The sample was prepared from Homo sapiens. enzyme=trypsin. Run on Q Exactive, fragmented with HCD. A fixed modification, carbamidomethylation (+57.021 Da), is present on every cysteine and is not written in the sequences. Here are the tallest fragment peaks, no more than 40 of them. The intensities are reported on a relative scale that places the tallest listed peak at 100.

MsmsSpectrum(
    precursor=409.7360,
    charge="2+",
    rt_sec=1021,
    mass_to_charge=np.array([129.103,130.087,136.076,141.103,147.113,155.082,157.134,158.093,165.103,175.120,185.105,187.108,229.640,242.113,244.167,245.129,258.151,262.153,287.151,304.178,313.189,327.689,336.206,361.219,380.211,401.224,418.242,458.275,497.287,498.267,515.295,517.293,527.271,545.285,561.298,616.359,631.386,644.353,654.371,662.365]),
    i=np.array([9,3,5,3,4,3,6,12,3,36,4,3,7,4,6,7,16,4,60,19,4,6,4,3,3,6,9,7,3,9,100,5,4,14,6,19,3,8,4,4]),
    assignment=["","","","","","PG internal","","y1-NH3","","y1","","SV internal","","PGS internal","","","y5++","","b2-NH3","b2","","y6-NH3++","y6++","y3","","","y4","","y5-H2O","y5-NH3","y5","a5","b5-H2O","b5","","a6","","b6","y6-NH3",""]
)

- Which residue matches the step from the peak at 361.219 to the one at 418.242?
  Gap of 57.023 observed, consistent with residue mass 57.021 for glycine (G).

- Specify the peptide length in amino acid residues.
  7 residues in total.

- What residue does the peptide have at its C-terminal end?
  That is arginine (R).

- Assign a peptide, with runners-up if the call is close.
  - FRPGSVR, 0.99

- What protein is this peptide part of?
  Limbic system-associated membrane protein (LSAMP, Q13449), residues 306 to 312.